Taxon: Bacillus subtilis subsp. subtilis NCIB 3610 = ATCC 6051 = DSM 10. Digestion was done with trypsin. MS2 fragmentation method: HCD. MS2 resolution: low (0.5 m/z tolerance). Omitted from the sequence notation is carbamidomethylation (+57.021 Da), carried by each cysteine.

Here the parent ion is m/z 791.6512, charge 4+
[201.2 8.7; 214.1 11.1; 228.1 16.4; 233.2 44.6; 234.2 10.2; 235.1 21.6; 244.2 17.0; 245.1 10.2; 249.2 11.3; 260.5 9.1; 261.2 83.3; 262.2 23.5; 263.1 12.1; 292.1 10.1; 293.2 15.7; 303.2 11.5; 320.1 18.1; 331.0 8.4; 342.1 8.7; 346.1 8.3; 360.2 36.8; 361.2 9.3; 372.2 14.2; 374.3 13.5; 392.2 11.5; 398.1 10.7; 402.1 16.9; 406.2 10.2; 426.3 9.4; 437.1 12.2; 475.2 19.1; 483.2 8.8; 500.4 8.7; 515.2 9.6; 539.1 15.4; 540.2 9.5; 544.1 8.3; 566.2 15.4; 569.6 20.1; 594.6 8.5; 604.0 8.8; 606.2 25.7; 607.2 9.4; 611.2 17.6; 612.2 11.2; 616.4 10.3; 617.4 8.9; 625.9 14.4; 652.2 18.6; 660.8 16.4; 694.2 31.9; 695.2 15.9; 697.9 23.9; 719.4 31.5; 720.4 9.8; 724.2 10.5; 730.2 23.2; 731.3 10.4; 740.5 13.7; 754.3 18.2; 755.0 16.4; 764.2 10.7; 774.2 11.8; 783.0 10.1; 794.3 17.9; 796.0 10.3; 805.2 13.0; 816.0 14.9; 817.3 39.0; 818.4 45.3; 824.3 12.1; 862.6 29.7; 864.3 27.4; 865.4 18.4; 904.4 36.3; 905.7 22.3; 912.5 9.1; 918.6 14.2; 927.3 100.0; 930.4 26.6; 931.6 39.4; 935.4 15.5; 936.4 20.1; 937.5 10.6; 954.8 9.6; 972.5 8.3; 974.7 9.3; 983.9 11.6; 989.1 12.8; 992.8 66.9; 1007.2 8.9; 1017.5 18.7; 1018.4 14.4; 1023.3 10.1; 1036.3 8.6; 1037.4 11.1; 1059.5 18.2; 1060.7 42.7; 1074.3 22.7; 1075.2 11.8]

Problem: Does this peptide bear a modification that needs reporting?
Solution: None.

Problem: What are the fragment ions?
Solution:
927.3: b_18++
992.8: b_19++
360.2: y_7++
904.4: y_9
719.4: y_7
862.6: b_17++
606.2: y_6
697.9: b_14++
475.2: y_5
1017.5: y_10
625.9: b_12++
1018.4: y_10 iso1
374.3: y_4
303.2: y_3
720.4: y_7 iso1
607.2: y_6 iso1

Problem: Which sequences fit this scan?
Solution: {"KGSGLNVETHNISGITDEMYLNALMTAGVK": 0.99}

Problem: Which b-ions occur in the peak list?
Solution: b12, b14, b17, b18 and b19.

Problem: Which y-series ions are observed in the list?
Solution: y3, y4, y5, y6, y7, y9 and y10.